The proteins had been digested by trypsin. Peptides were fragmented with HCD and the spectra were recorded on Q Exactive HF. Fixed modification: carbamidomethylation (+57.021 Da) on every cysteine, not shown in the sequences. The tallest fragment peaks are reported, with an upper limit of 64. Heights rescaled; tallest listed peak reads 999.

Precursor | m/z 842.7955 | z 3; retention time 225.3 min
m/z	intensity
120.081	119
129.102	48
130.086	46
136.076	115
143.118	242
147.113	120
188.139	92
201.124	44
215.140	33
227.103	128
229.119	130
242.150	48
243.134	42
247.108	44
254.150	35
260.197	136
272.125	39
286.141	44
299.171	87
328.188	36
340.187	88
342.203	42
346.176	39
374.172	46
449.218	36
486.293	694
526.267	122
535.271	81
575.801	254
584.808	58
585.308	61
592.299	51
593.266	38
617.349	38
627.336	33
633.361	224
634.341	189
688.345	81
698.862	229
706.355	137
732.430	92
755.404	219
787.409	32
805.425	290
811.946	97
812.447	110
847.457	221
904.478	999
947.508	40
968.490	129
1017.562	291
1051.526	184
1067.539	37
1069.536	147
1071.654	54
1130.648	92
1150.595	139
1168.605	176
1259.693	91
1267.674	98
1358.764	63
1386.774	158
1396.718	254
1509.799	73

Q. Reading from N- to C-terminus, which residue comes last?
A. Lysine, i.e. K.

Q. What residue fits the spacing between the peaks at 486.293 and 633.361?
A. Measured gap 147.068 versus residue mass 147.068: a match to phenylalanine (F).

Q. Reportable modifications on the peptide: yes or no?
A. No, none.

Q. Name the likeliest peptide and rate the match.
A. PGFFGSLVYTVVELLGDVFPEIK (prob. 99%)

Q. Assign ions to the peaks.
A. y8 at 904.478, y4 at 486.293, y9 at 1017.562, b8 at 805.425, b13 at 1396.718, y5 at 633.361, y7 at 847.457, b10-H2O at 1051.526, b11 at 1168.605, b10 at 1069.536, b11-H2O at 1150.595, b7 at 706.355, y2 at 260.197, internal-VE at 229.119, b9 at 968.490, internal-PE at 227.103, y1 at 147.113, immonium F at 120.081, immonium Y at 136.076, b12 at 1267.674, y10 at 1130.648, y6 at 732.430, y11 at 1259.693, internal-PEI at 340.187, b7-H2O at 688.345, b14 at 1509.799, y12 at 1358.764, y1-H2O at 129.102, y1-NH3 at 130.086, internal-FPE at 374.172, internal-SL at 201.124, internal-LGD at 286.141, internal-VEL at 342.203, internal-EL at 243.134, internal-GDV at 272.125, internal-VVE at 328.188, b4 at 449.218, internal-EL-CO at 215.140, b8-H2O at 787.409

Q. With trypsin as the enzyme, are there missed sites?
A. Zero missed sites.

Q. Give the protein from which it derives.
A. Alanine--tRNA ligase, cytoplasmic (P21894), residues 343 to 365; the same sequence is also encoded elsewhere (other genes: 1).